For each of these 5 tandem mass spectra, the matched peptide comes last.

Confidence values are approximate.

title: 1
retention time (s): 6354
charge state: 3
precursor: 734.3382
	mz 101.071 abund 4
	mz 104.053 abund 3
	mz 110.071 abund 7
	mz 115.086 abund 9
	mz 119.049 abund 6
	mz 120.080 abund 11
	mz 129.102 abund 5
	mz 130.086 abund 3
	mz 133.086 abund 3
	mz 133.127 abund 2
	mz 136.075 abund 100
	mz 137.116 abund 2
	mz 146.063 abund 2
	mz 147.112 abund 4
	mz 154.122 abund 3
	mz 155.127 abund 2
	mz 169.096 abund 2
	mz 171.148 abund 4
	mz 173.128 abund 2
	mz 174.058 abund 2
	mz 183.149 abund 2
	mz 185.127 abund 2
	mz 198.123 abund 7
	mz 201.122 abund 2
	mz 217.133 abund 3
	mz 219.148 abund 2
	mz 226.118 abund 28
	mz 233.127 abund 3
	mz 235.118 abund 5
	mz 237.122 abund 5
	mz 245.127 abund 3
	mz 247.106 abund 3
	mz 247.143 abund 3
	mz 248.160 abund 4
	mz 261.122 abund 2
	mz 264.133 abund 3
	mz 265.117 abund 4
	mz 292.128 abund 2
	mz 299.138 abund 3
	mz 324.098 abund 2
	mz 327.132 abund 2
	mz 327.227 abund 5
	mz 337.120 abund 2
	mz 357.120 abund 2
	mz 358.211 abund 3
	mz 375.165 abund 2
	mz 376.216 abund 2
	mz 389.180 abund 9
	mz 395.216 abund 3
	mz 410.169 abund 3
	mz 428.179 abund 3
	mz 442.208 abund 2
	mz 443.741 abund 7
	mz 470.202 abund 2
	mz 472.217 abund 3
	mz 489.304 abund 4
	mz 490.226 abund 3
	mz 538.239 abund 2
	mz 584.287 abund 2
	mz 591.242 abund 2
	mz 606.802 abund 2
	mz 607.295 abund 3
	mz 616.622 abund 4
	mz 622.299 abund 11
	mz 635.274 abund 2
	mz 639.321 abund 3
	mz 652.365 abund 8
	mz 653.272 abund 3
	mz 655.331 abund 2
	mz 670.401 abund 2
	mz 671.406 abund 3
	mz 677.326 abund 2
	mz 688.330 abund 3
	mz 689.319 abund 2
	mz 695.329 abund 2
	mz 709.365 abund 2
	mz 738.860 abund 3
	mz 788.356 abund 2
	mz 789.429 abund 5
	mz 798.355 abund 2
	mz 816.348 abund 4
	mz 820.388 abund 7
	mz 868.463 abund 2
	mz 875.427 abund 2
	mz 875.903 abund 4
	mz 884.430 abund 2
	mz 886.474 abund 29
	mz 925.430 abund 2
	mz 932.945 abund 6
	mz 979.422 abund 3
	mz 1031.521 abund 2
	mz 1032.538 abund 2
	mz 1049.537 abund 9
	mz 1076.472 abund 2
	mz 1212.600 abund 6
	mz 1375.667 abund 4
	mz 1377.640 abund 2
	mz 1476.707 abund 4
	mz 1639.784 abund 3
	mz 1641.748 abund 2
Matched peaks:
ion	m/z
immonium Q	101.071
immonium M	104.053
immonium H	110.071
y1-H2O	129.102
y1-NH3	130.086
immonium Y	136.075
a1	146.063
y1	147.112
b1	174.058
internal PQ-CO	198.123
internal PQ	226.118
internal YP-CO	233.127
internal PH	235.118
internal YT-CO	237.122
internal YT-H2O	247.106
y2	248.160
internal YP	261.122
internal QY-CO	264.133
internal YT	265.117
internal QY	292.128
internal YY-CO	299.138
internal YY	327.132
b2	337.120
y3-H2O	358.211
y3	376.216
internal YPQ	389.180
y6^2+	395.216
internal YTY-H2O	410.169
internal YTY	428.179
y7^2+	443.741
y4	489.304
internal PQYT	490.226
internal YTYY	591.242
y9^2+	606.802
y14^3+	622.299
internal PHYLQ	639.321
y5	652.365
y10^2+	688.330
y11^2+	738.860
y6	789.429
internal PQYTYY	816.348
y12^2+	820.388
y7-H2O	868.463
y13-H2O^2+	875.427
y13-NH3^2+	875.903
y13^2+	884.430
y7	886.474
y14^2+	932.945
y8-H2O	1031.521
y8	1049.537
y9	1212.600
y10	1375.667
y11	1476.707
y12	1639.784
First choice: [Acetyl]-MYPQYTYYYPHYLQTK
How sure: almost certain
Also possible: none close
Calculated monoisotopic mass: 2199.9976 Da; Intensity explained: 74%

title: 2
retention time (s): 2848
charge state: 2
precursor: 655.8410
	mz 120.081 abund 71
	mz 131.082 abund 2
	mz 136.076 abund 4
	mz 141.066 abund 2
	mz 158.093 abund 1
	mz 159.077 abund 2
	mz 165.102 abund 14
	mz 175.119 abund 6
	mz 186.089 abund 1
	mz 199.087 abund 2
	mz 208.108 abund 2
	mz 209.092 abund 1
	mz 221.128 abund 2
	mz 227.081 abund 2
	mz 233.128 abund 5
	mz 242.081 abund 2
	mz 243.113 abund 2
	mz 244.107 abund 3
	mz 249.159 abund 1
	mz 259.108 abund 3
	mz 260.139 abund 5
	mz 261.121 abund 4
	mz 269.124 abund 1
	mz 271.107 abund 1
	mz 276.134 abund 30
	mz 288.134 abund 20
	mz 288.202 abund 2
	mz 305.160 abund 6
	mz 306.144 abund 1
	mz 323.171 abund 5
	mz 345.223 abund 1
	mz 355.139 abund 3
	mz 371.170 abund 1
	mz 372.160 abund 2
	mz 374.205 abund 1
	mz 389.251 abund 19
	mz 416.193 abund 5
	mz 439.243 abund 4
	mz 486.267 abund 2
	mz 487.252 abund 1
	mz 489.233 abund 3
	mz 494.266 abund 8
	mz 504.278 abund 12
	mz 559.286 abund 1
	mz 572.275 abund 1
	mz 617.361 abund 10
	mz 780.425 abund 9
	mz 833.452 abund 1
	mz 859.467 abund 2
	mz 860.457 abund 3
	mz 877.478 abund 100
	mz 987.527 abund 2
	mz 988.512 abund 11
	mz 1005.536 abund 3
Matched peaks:
ion	m/z
immonium F	120.081
a2	131.082
immonium Y	136.076
b2-H2O	141.066
y1-NH3	158.093
b2	159.077
y1	175.119
internal PY-CO	233.128
internal PY	261.121
internal FQ	276.134
b3-H2O	288.134
y2	288.202
b3	306.144
internal PYL	374.205
y3	389.251
b4-H2O	416.193
y7^2+	439.243
y4-H2O	486.267
y4-NH3	487.252
internal PYLD	489.233
y8-H2O^2+	494.266
y4	504.278
y5	617.361
y6	780.425
y7-H2O	859.467
y7-NH3	860.457
y7	877.478
y8-H2O	987.527
y8-NH3	988.512
y8	1005.536
First choice: GTFQPYLDTLR
How sure: almost certain
Also possible: none close
Calculated monoisotopic mass: 1309.6667 Da; Intensity explained: 84%

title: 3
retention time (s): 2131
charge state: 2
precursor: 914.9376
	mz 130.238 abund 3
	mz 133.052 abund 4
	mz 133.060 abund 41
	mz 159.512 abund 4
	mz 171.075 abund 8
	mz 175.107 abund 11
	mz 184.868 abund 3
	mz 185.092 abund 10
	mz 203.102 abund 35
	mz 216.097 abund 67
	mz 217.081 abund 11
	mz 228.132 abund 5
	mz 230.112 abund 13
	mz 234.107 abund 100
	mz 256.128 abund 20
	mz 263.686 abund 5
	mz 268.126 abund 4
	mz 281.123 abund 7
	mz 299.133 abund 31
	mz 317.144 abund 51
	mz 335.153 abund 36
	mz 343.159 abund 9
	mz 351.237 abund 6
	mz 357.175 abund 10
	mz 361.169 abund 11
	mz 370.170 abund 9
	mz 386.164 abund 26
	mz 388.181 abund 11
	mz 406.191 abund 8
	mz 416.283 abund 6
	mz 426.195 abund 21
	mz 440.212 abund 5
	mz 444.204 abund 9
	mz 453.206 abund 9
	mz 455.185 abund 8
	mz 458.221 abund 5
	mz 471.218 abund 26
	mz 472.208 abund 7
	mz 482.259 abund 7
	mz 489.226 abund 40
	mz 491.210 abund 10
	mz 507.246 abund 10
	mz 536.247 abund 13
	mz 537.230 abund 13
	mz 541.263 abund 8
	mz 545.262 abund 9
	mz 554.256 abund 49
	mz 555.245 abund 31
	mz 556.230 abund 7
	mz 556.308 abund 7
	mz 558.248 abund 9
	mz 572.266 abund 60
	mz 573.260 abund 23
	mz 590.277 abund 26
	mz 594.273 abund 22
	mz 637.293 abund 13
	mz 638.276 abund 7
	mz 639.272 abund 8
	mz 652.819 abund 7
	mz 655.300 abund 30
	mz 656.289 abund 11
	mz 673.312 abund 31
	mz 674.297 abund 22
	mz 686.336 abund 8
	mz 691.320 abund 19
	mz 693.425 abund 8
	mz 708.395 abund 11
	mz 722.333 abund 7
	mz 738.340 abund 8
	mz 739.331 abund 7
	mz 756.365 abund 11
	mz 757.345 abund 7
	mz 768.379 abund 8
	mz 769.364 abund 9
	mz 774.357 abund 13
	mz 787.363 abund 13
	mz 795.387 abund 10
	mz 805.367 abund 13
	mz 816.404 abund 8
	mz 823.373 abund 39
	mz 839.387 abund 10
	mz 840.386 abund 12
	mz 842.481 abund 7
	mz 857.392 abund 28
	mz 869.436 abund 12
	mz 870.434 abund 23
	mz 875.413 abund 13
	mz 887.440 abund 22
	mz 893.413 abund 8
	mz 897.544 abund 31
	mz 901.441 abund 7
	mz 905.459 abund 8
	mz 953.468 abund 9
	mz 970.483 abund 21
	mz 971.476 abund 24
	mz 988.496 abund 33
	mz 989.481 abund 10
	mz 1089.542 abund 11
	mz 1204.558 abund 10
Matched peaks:
ion	m/z
y1	133.060
internal TT-CO	175.107
internal TT-H2O	185.092
internal TT	203.102
b2	216.097
y2-NH3	217.081
internal TQ	230.112
y2	234.107
b3-H2O	299.133
b3	317.144
y3	335.153
internal STAT	361.169
b4-H2O	386.164
y4-H2O	388.181
y4	406.191
y5-H2O	489.226
b5	491.210
y5	507.246
b6-H2O	572.266
b6-NH3	573.260
b6	590.277
y6	594.273
b7-H2O	673.312
b7-NH3	674.297
b7	691.320
y7	722.333
b8-H2O	774.357
y8-H2O	805.367
y8	823.373
b9-H2O	875.413
b9	893.413
b10-H2O	988.496
b10-NH3	989.481
b11-H2O	1089.542
First choice: TNTSSVTTTITQSTATTN
How sure: almost certain
Also possible: none close
Calculated monoisotopic mass: 1827.8698 Da; Intensity explained: 54%

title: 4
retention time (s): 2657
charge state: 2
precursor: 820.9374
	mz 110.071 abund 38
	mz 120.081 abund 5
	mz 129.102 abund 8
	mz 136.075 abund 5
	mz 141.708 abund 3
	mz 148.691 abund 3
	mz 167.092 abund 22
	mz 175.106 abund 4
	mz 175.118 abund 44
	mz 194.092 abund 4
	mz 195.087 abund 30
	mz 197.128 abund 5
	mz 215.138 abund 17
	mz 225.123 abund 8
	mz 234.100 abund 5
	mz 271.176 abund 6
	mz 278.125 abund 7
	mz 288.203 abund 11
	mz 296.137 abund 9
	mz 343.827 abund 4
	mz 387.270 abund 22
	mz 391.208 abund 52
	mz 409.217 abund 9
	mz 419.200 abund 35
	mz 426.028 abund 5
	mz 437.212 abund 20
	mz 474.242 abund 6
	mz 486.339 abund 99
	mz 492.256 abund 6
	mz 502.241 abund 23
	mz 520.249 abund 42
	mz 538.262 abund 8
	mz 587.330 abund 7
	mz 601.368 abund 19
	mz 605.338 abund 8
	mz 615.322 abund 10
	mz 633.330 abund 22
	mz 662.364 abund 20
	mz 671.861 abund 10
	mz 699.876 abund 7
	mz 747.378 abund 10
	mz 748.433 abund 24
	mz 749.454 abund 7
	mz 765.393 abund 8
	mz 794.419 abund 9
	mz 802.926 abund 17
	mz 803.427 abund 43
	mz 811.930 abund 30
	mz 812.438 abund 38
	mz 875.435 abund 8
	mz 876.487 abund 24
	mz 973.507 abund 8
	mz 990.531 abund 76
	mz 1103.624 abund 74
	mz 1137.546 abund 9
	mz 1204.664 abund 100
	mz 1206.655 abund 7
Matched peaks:
ion	m/z
immonium H	110.071
immonium F	120.081
internal GH-CO	167.092
y1	175.118
internal GH	195.087
a2	215.138
b2-H2O	225.123
y2-NH3	271.176
internal GHT-H2O	278.125
y2	288.203
internal GHT	296.137
y3	387.270
a4	409.217
b4-H2O	419.200
b4	437.212
y4	486.339
b5-H2O	520.249
b5	538.262
y5	601.368
b6-H2O	633.330
y11-H2O^2+	662.364
y12^2+	699.876
b7-H2O	747.378
y6	748.433
b7	765.393
precursor-H2O^2+	811.930
precursor-NH3^2+	812.438
b8-H2O	875.435
y7	876.487
y8-NH3	973.507
y8	990.531
y9	1103.624
b10-H2O	1137.546
y10	1204.664
First choice: ELGHTLNQFDVVIR
How sure: almost certain
Also possible: none close
Calculated monoisotopic mass: 1639.8682 Da; Intensity explained: 78%

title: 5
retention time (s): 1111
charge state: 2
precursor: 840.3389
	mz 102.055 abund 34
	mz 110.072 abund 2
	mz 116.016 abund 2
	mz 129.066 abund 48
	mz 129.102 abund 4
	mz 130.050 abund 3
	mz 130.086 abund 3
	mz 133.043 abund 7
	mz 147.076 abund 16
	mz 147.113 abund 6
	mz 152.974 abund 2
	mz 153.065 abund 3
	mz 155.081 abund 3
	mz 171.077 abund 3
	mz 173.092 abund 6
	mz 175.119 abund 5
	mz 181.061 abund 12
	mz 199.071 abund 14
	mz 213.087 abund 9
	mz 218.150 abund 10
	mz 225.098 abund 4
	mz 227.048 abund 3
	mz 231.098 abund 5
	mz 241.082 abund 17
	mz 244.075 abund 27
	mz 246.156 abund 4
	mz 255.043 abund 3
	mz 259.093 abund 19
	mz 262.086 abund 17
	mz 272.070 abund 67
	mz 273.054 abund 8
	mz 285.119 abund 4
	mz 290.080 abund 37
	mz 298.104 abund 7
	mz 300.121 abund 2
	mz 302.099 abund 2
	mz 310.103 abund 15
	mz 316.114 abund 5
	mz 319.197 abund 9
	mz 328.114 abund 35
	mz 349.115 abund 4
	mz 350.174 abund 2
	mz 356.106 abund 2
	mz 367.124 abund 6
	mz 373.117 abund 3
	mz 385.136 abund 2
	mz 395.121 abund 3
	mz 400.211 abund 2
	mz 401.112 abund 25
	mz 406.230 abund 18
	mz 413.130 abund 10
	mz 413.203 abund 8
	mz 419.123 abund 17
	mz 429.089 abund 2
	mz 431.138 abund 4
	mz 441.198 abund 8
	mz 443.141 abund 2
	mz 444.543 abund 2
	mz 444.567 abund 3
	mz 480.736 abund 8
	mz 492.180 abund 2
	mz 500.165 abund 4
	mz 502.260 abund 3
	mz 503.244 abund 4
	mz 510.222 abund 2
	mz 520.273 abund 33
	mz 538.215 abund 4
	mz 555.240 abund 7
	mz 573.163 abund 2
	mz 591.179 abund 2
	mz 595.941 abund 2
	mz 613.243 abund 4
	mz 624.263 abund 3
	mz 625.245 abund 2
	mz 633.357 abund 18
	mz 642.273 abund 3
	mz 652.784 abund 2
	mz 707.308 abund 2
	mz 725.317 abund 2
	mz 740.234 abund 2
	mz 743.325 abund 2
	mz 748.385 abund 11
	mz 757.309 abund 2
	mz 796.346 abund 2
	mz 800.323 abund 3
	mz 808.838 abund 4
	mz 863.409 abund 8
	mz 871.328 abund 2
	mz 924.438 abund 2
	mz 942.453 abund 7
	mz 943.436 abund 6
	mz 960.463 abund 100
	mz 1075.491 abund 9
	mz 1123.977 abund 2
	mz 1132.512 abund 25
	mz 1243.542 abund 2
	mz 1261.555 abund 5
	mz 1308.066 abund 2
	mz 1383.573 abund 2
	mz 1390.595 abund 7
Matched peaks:
ion	m/z
a1	102.055
y1-H2O	129.102
y1-NH3	130.086
immonium C(cam)	133.043
y1	147.113
internal TA-H2O	155.081
internal TA	173.092
internal DP	213.087
y2	218.150
internal EE-CO	231.098
internal EE-H2O	241.082
internal EE	259.093
a2	262.086
b2-H2O	272.070
b2	290.080
internal EEG-H2O	298.104
internal EGD	302.099
internal EEG	316.114
y3	319.197
internal DPD	328.114
internal GDPD	385.136
b3-H2O	401.112
y4	406.230
b3	419.123
internal EEGD	431.138
internal PDDI	441.198
internal DPDD	443.141
y9^2+	480.736
y5-H2O	502.260
y5-NH3	503.244
y5	520.273
internal PDDIN	555.240
y6	633.357
internal PDDINS	642.273
y7	748.385
y8	863.409
y9-H2O	942.453
y9-NH3	943.436
y9	960.463
y10	1075.491
y11	1132.512
y12-H2O	1243.542
y12	1261.555
y13	1390.595
First choice: EC[Carbamidomethyl]EEGDPDDINSTAK
How sure: almost certain
Also possible: none close
Calculated monoisotopic mass: 1678.6628 Da; Intensity explained: 69%

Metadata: Taxon: Homo sapiens. Peptide fragmentation: HCD.